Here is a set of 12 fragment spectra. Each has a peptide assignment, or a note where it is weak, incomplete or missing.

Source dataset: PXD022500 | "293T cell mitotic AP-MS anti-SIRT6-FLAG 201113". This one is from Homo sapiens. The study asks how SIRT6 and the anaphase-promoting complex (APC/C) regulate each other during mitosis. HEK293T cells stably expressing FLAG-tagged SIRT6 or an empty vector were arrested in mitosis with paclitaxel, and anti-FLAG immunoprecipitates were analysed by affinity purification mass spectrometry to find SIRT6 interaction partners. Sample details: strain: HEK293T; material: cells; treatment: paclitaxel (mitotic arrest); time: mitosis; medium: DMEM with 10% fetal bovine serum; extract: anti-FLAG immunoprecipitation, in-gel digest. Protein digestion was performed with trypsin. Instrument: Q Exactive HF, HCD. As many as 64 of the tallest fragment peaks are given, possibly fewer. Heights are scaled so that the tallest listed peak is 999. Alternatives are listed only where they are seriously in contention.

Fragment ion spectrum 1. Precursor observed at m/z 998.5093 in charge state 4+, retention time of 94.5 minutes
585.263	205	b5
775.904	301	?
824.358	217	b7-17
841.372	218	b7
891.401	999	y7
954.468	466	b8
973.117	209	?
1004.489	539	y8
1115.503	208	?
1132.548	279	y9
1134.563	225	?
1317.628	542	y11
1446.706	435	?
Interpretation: NNENLQQILTNATIMVVSVTASTTQGQQLSEEELER selected as M+2
Assignment confidence: 0.55

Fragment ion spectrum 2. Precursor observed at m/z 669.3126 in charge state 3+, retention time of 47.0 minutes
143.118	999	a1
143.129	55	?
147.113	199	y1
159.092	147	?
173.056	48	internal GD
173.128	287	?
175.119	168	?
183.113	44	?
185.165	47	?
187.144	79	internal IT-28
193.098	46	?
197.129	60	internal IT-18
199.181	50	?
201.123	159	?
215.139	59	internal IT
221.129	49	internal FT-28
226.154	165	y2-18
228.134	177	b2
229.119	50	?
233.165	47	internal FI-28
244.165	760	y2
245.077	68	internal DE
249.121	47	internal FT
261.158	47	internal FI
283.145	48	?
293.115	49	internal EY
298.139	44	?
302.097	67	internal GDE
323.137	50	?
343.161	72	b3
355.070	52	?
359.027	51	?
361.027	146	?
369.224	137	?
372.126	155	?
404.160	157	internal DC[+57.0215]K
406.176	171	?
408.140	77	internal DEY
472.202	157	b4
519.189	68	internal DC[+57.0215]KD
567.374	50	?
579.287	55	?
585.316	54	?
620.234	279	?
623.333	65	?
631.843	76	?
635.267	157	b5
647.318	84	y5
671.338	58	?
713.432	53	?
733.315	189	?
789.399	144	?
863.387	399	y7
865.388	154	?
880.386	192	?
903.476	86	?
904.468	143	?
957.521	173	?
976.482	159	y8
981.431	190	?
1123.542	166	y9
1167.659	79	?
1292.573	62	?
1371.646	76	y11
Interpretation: [+57.0215]-IGDEYFTFITDC[+57.0215]KDPK
Assignment confidence: 0.75

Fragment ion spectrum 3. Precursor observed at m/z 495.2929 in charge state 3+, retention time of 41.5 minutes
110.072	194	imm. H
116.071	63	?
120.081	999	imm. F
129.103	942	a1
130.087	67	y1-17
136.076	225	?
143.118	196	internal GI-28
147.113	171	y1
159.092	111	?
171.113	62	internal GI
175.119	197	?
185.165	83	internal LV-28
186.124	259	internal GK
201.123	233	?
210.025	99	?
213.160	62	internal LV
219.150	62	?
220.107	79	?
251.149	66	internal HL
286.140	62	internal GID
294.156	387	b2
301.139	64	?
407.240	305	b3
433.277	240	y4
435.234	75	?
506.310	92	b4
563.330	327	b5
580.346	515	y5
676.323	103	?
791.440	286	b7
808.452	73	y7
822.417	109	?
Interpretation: [+57.0215]-VHLVGIDIFTGKK
Assignment confidence: 0.50
Not ruled out: VH[+57.0215]LVGIDIFTGKK (0.20)

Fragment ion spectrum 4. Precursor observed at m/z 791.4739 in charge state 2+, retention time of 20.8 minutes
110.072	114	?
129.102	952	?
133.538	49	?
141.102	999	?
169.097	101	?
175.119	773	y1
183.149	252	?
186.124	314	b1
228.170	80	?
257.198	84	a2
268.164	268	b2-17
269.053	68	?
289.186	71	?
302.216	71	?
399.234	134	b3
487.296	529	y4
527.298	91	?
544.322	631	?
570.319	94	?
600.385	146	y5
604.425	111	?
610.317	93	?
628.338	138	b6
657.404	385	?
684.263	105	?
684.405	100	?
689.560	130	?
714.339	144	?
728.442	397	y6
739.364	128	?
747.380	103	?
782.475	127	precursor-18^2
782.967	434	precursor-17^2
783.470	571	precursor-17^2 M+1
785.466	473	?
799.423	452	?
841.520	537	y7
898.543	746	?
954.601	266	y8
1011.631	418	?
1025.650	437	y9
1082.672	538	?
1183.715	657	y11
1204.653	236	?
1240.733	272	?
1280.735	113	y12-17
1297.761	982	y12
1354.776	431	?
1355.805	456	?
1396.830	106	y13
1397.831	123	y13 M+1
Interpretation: [+57.0215]-KVNGTAIIQLPSKR
Assignment confidence: 0.55
Not ruled out: KVNGTAIIQLPSK[+57.0215]R (0.10); K[+57.0215]VNGTAIIQLPSKR (0.10)

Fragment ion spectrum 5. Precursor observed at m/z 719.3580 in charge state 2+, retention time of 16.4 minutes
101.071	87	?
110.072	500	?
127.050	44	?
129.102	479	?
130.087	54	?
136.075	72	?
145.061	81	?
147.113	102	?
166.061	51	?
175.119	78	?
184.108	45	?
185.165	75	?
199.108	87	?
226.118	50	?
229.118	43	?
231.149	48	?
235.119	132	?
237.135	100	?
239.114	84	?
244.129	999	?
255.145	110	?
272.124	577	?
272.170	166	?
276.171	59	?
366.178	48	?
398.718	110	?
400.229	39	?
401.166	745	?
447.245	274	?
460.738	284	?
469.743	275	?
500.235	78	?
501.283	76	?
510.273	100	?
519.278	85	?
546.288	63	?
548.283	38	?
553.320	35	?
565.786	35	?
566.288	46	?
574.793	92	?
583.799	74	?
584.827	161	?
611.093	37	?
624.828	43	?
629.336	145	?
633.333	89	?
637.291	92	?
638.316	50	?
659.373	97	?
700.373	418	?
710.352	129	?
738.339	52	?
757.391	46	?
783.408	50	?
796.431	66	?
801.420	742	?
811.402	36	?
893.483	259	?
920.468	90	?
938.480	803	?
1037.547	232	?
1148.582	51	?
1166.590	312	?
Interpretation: no peptide assigned

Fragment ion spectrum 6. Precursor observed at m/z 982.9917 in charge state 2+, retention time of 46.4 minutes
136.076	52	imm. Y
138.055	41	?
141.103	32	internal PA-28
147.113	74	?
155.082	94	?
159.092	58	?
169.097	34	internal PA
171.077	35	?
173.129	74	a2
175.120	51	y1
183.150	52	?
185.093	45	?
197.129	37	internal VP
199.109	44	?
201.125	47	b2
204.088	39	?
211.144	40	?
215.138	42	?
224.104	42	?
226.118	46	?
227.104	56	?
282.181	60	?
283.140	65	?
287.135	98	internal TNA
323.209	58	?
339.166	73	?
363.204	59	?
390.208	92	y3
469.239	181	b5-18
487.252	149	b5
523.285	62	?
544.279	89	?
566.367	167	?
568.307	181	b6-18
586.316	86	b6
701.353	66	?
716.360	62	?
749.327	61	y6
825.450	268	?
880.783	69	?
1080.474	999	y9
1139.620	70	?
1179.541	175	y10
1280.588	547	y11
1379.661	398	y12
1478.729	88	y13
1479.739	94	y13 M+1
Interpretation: TVTNAVVTVPAYFN[-17.0265]DSQR
Assignment confidence: 0.70

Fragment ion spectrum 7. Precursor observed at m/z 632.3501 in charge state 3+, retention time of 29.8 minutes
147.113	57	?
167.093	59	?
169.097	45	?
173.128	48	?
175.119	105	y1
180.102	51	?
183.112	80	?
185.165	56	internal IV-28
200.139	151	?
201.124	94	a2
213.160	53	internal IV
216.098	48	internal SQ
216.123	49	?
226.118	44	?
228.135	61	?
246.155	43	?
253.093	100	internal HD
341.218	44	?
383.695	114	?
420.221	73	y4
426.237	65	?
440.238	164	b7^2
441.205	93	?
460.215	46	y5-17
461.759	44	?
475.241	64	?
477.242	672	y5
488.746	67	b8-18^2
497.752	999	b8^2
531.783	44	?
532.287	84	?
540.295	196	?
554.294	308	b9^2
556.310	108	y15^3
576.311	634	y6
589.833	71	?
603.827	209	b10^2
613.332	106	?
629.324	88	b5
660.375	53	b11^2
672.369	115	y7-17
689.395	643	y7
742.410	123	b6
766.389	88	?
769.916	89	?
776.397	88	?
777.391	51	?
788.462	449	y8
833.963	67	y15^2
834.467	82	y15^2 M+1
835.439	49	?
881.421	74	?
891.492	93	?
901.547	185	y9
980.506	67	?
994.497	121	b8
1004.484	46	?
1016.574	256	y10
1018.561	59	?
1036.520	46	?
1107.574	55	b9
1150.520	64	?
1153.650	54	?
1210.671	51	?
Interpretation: LDK[+57.0215]SQIHDIVLVGGSTR
Assignment confidence: 0.25
Not ruled out: LDKSQIH[+57.0215]DIVLVGGSTR (0.10); [+57.0215]-LDKSQIHDIVLVGGSTR (0.05)

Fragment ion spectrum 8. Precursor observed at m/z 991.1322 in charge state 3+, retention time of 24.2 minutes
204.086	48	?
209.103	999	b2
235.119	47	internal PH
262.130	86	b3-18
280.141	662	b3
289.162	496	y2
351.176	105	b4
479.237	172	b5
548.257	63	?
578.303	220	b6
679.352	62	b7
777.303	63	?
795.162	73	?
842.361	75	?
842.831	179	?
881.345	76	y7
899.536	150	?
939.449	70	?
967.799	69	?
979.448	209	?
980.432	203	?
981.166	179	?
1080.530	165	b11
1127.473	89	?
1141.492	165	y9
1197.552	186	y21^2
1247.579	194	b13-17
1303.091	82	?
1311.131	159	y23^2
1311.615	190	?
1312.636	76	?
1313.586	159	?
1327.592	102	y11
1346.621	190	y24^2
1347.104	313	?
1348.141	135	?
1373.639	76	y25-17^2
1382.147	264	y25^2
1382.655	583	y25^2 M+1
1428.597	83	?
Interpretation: AHAAQVTC[+57.0215]VAASPHKDSVFLSC[+57.0215]SED[+14.0157]NR
Assignment confidence: 0.25
Not ruled out: AHAAQVTC[+57.0215]VAASPHKDSVFLSC[+57.0215]SE[+14.0157]DNR (0.15)

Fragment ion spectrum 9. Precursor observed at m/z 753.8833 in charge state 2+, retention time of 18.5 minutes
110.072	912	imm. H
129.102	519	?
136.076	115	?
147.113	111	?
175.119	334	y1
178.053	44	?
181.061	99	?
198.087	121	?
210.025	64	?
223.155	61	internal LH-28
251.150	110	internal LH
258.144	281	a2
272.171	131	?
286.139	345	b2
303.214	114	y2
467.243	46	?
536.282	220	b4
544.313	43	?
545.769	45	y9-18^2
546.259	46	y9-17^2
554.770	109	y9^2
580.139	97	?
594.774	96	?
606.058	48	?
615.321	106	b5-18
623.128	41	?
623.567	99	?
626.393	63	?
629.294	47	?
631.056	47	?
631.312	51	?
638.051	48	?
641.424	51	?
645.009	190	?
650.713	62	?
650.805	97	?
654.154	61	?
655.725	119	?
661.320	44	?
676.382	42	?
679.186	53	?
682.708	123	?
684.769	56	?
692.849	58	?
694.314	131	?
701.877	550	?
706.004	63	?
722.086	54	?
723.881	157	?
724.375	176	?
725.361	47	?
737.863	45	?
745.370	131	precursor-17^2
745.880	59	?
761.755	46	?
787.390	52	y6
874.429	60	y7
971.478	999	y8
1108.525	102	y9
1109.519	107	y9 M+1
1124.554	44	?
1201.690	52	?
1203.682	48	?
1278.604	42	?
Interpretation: [+57.0215]-DLLHPSPEEEKR
Assignment confidence: 0.35
Not ruled out: D[+57.0215]LLHPSPEEEKR (0.30)

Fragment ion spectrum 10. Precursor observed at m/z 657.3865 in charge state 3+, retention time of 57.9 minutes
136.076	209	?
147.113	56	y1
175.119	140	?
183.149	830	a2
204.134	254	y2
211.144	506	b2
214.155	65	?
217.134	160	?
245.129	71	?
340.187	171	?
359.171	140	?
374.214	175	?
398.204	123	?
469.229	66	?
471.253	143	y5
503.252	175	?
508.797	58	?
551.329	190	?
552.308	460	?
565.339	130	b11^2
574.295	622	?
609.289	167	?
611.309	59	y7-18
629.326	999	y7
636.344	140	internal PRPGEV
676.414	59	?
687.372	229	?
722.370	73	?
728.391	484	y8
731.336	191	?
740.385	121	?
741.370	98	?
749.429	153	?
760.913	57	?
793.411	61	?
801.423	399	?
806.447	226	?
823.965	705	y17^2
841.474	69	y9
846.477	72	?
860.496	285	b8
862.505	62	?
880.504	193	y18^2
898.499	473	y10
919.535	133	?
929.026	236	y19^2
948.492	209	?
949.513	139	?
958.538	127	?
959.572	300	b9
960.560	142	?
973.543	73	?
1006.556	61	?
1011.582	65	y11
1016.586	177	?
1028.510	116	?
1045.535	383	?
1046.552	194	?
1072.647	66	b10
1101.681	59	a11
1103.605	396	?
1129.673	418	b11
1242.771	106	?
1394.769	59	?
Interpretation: LPIPRPGEVLGLVGTN[-17.0265]GIGK
Assignment confidence: 0.70

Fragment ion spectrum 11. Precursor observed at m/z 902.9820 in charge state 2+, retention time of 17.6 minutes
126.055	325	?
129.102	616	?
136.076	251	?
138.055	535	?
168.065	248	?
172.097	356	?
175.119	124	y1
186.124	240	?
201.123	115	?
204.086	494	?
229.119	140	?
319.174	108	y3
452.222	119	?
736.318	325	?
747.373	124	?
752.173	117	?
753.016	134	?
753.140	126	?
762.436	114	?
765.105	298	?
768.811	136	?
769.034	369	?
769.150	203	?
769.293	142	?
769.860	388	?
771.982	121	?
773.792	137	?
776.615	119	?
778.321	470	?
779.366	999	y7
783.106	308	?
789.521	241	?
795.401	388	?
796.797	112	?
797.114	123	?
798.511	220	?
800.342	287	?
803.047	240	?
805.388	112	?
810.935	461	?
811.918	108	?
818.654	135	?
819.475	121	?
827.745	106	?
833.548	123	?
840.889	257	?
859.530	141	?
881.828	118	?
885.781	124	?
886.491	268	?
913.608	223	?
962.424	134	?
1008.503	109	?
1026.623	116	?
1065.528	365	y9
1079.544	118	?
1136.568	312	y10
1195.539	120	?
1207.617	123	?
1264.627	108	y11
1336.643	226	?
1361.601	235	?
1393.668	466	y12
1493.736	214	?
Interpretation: AIKVEQATK[+57.0215]PSFESGR
Assignment confidence: 0.70

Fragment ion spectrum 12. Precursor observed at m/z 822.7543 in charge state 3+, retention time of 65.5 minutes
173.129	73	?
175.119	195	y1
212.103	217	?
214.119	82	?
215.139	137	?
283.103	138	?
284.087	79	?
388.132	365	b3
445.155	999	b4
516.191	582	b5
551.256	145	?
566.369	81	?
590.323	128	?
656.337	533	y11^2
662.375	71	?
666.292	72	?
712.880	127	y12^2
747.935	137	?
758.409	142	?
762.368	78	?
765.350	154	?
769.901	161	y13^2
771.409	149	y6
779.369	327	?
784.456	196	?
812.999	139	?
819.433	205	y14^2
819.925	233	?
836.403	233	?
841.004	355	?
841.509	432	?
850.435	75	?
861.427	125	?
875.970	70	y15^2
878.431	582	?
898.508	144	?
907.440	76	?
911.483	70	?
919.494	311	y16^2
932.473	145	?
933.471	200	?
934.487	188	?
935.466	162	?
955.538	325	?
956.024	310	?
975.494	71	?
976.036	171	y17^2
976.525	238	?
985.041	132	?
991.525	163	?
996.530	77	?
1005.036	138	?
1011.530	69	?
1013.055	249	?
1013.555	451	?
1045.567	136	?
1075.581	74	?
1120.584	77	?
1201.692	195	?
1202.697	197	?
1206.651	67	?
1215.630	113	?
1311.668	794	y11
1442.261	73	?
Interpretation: C[+39.9949]PFGALSIVNLPSNLEKETTHR
Assignment confidence: 0.70